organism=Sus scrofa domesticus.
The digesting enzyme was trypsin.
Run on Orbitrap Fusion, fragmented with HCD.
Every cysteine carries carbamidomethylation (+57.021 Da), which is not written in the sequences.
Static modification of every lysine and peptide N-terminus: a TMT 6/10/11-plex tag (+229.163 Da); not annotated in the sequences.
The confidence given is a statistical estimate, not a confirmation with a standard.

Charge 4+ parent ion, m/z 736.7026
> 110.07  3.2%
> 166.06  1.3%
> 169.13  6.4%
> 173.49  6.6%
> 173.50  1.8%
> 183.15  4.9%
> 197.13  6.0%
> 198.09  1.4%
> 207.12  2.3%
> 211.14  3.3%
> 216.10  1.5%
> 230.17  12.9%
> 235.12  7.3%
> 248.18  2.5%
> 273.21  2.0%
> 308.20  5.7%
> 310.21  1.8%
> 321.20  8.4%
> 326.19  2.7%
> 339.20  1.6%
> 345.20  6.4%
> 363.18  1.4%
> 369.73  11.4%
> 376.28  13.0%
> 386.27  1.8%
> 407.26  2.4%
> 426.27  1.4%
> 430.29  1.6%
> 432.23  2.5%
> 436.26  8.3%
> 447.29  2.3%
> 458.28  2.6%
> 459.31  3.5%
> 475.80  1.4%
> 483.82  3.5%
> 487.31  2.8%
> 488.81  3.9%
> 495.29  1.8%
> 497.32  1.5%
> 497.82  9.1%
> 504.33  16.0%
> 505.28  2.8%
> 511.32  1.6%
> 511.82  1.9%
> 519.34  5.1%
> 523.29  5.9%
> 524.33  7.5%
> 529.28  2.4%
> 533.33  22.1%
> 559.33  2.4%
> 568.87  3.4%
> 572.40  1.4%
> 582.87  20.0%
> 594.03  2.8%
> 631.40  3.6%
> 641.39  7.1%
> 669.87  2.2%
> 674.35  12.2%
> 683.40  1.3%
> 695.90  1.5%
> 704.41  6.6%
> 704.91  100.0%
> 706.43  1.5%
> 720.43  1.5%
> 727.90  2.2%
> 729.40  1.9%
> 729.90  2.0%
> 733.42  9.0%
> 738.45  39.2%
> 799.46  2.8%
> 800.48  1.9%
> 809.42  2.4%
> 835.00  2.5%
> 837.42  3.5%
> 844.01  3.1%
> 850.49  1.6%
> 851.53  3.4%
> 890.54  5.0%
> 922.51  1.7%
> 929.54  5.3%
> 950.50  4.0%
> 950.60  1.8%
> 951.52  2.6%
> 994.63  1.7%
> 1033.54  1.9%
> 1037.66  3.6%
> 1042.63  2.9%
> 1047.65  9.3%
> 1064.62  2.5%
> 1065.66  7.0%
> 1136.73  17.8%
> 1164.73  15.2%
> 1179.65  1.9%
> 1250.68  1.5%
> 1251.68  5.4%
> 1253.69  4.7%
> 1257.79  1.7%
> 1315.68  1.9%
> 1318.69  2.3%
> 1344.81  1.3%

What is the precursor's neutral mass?
2942.781 Da = 4 × (m/z − 1.00728).

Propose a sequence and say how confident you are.
#1 RPIPISTAVPPIQSPLPVIPHQK: 99%

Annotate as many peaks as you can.
110.07,immonium H
230.17,cleaved tag
308.20,int(PIP)
310.21,int(LPV)
321.20,y3^2
339.20,int(PIQ)
363.18,int(PHQ)
369.73,y4^2
376.28,y1
386.27,b1
407.26,int(VPPI)
426.27,y5^2
436.26,int(PPIQ)
447.29,b6^2
475.80,y6^2
487.31,y2-NH3
488.81,b7-H2O^2
497.82,b7^2
504.33,y2
523.29,int(PPIQS)
524.33,y7^2
533.33,b8^2
582.87,b9^2
594.03,y14^3
631.40,b10^2
641.39,y3
720.43,y4-H2O
738.45,y4
835.00,b14-H2O^2
844.01,b14^2
851.53,y5
890.54,y14^2
950.60,y6
994.63,b7
1037.66,a8
1047.65,y7
1065.66,b8
1136.73,a9
1164.73,b9
1257.79,y9
1344.81,y10

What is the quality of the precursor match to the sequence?
-0.9 ppm, based on a calculated m/z of 736.7033.

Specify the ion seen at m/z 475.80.
The m/z 475.80 peak is y6^2, meaning the last 6 residues (VIPHQK), charge 2+.